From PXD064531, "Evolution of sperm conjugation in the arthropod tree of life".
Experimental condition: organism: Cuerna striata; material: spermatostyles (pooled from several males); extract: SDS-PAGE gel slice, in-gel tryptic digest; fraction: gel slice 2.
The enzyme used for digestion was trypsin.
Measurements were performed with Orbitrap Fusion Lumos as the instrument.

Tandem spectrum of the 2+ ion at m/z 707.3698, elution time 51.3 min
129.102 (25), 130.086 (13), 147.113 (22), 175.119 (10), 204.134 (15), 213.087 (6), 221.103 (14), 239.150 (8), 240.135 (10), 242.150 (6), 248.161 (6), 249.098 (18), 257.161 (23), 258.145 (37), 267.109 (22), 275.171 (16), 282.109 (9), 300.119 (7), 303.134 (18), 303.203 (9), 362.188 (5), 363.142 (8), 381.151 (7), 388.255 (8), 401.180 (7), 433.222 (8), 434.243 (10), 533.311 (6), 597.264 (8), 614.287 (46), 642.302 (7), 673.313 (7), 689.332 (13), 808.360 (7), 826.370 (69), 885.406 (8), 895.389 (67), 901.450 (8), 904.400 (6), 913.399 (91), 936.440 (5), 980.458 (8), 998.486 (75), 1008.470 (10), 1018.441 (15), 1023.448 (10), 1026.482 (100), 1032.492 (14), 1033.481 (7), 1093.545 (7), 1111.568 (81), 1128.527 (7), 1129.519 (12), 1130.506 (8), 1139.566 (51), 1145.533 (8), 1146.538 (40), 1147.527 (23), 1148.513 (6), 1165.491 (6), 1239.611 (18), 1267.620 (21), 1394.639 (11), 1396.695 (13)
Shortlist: {"ERDVNPDSLIQK": "firm"}
Modifications: none | Formula: C59H100N18O22 | Calculated mass: 1412.7260 Da | Precursor error: -0.6 ppm | Share of listed intensity explained: 65% | Bonds covered: 7 of 11 | Protein: Cilia- and flagella-associated protein 52 (g.14670, A0A1B6GZ07) | Location: 299-310 | Neutral mass: 1412.725 Da
Annotation: {"y1": 147.113, "y2": 275.171, "y3": 388.255, "b3": 401.180, "b5": 614.287, "b7": 826.370, "b8": 913.399, "b9": 1026.482, "b10": 1139.566, "b11": 1267.620, "y1-H2O": 129.102, "y1-NH3": 130.086, "y2-H2O": 257.161, "y2-NH3": 258.145, "y10-NH3": 1111.568, "b5-NH3": 597.264, "b7-H2O": 808.360, "b8-H2O": 895.389, "b9-H2O": 1008.470, "a8": 885.406, "a9": 998.486, "internal PD": 213.087, "internal IQ": 242.150, "internal PDS-H2O": 282.109, "internal PDS": 300.119}